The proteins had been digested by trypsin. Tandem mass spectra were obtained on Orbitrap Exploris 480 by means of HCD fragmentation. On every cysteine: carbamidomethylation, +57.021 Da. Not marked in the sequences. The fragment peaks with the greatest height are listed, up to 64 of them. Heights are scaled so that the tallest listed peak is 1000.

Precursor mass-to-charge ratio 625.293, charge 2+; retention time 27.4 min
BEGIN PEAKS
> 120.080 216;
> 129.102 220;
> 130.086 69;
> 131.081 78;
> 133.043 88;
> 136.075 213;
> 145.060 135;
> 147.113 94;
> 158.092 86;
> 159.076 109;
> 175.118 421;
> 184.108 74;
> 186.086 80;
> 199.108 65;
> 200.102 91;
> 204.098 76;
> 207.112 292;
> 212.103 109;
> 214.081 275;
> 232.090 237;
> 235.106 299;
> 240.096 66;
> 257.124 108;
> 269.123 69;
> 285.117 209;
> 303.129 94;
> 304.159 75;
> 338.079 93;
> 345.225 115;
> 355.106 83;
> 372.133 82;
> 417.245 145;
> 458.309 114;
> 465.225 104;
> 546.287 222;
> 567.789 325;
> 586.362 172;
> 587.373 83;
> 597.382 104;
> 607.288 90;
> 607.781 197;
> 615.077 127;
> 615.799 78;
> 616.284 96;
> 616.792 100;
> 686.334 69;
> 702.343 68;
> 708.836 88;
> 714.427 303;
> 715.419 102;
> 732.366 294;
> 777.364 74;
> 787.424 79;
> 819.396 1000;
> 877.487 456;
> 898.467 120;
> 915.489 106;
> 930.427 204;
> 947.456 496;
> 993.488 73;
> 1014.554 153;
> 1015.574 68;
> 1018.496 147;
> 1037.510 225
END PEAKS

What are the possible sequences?
SGSAQSWELER, secure

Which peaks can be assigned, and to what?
{"131.081": "int SA-CO", "145.060": "b2", "158.092": "y1-NH3", "159.076": "int SA", "175.118": "y1", "200.102": "int AQ", "204.098": "a3", "214.081": "b3-H2O", "232.090": "b3", "285.117": "b4-H2O", "303.129": "b4", "304.159": "y2", "417.245": "y3", "465.225": "y7-H2O++", "546.287": "y4", "616.284": "precursor-H2O++", "732.366": "y5", "819.396": "y6", "930.427": "y7-NH3", "947.456": "y7", "1018.496": "y8"}

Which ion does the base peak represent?
The ion observed at m/z 819.396 is y6. It represents the last 6 residues (SWELER), charge 1+.

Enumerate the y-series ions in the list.
y1, y2, y3, y4, y5, y6, y7 and y8.